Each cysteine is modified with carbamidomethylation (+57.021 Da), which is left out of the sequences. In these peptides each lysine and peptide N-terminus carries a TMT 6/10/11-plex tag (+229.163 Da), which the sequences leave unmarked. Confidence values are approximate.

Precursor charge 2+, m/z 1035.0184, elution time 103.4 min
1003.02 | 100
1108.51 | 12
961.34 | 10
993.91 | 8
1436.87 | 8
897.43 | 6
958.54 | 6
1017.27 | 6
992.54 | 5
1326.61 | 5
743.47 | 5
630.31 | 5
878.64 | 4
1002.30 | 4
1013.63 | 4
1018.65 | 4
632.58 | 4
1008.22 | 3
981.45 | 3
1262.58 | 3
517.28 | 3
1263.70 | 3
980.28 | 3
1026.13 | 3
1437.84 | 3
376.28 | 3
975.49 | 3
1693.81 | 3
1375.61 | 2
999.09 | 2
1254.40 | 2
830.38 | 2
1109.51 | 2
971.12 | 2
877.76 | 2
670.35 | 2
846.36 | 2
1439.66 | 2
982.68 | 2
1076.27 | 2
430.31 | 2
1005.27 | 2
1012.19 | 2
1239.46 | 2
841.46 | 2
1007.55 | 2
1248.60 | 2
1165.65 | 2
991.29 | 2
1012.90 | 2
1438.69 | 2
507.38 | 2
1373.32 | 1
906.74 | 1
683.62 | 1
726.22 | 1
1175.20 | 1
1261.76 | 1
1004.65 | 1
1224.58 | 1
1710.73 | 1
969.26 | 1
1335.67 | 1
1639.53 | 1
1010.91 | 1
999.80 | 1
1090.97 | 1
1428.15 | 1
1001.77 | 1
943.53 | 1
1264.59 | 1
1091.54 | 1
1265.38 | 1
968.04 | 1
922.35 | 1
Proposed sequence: EASILSYDGSM(+15.99)YMK (90%) / EATVLSYDGSM(+15.99)YMK (5%)
Different peptides fit this precursor.
Theoretical neutral mass: 2068.0263 Da; Share of listed intensity explained: 21%; Cleavages seen: 8 of 13; Observed mass: 2068.022 Da; Order not fixed by the main ion series: E1-S3, G9-M11, Y12-M13
Assignments (best match): y1+ at 376.28, b3+ at 517.28, b4+ at 630.31, y3+ at 670.35, b5+ at 743.47, b6+ at 830.38, y6+ at 961.34, b7-H2O+ at 975.49, b7+ at 993.91, p-H2O++ at 1026.13, b8+ at 1108.51, b8+ isotope at 1109.51, y9+ at 1326.61

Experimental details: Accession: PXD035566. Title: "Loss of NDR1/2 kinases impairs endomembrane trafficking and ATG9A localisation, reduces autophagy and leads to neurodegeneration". Origin (species): Mus musculus. Sample details: strain: C57BL/6J background; material: hippocampus; time: postnatal day 20; extract: total proteome (phospho-enrichment flow-through), high-pH reversed-phase fraction; tmt mix: 5 control and 5 Ndr1/2 double knockout hippocampi; fraction: high-pH fraction 4. Protease for the digest: trypsin. Instrument: Orbitrap Eclipse, CID. Fragment tolerance: 0.5 m/z.